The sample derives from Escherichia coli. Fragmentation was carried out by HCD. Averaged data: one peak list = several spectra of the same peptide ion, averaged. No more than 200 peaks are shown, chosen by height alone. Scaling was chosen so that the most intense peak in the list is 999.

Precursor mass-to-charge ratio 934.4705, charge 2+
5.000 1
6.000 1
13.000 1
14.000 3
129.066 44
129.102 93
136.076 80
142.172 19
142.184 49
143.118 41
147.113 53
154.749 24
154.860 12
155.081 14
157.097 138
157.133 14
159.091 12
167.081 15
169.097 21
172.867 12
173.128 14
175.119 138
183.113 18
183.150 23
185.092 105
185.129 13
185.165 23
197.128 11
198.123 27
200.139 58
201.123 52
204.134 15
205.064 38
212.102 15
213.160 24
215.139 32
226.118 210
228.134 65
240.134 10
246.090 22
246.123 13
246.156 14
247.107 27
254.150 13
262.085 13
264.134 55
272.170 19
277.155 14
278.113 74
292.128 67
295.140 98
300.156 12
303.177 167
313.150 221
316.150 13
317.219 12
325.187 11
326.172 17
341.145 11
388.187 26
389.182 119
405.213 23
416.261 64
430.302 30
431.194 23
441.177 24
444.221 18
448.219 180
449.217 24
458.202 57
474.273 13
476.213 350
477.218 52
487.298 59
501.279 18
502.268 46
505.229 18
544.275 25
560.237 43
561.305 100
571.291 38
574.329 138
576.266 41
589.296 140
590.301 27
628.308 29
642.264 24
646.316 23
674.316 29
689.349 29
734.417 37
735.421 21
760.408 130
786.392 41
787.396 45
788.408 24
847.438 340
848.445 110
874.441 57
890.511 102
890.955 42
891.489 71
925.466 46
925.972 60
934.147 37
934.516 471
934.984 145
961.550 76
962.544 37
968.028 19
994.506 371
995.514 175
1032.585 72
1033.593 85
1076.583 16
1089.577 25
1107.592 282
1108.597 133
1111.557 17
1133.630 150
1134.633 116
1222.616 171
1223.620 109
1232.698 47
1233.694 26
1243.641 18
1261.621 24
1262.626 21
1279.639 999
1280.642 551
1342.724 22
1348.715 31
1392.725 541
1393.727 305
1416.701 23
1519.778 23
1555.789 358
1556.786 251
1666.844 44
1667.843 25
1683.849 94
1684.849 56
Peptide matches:
#1 SPQYLGDLFSWSAIGAR	99%
Theoretical neutral mass: 1866.9264 Da; Protein match: Phospho-2-dehydro-3-deoxyheptonate aldolase, Tyr-sensitive (aroF, P00888); Protein positions: 150-166; Taxon: Escherichia coli
Assignments:
- 1279.639: y12
- 1280.642: y12 isotope
- 1392.725: y13
- 994.506: y9
- 1555.789: y14
- 476.213: b4
- 847.438: y8
- 1393.727: y13 isotope
- 1107.592: y10
- 1556.786: y14 isotope
- 313.150: b3
- 226.118: internal-PQ
- 448.219: a4
- 995.514: y9 isotope
- 1222.616: y11
- 303.177: y3
- 589.296: b5
- 574.329: y6
- 157.097: a2
- 175.119: y1
- 1108.597: y10 isotope
- 760.408: y7
- 389.182: internal-PQY
- 848.445: y8 isotope
- 1223.620: y11 isotope
- 185.092: b2
- 561.305: a5
- 295.140: b3-H2O
- 1683.849: y15
- 136.076: Imm-Y
- 292.128: internal-QY
- 416.261: y4
- 925.972: precursor-H2O++ isotope
- 487.298: y5
- 458.202: b4-H2O
- 1684.849: y15 isotope
- 264.134: internal-QY-CO
- 477.218: b4 isotope
- 925.466: precursor-H2O++
- 502.268: internal-PQYL
- 129.066: internal-GA
- 890.955: y16++
- 571.291: b5-H2O
- 628.308: b6-H2O
- 674.316: internal-PQYLGD
- 590.301: b5 isotope
- 198.123: internal-PQ-CO
- 1089.577: y10-H2O
- 449.217: a4 isotope
- 1261.621: y12-H2O
- 646.316: b6
- 405.213: internal-QYL
- 1262.626: y12-H2O isotope
- 167.081: b2-H2O
- 246.156: y2
- 277.155: internal-YL
- 157.133: internal-AI-CO
- 185.129: internal-AI
- 159.091: Imm-W